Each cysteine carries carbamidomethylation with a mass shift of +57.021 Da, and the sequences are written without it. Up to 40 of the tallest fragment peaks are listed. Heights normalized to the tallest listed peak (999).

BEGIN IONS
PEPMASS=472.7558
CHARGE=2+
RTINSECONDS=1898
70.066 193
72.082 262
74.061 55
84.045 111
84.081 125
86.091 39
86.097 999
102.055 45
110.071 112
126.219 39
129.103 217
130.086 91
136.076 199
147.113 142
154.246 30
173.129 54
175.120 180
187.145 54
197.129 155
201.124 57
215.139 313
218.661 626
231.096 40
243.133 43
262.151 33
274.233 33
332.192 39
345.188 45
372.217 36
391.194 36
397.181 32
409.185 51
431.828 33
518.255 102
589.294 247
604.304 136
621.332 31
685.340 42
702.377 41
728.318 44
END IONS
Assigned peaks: 86.097: imm. L/I; 215.139: a2; 589.294: y6; 129.103: y1-H2O; 147.113: y1; 84.081: imm. K-NH3; 84.045: imm. E-H2O; 518.255: y5; 130.086: y1-NH3; 201.124: y2-NH3; 102.055: a1; 243.133: b2; 702.377: y7; 332.192: y3
Peptide call: EIIAADNAK (confidence 99%)
Error: -0.4 ppm
Explained intensity: 50%
Measured neutral mass: 943.497 Da

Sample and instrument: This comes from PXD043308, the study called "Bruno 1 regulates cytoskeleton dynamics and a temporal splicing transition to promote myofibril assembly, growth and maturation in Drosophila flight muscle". In terms of species, the sample is from Drosophila melanogaster. Experimental condition: material: flight muscle. The sample was digested using trypsin. Mass spectrometer Q Exactive HF, fragmentation HCD.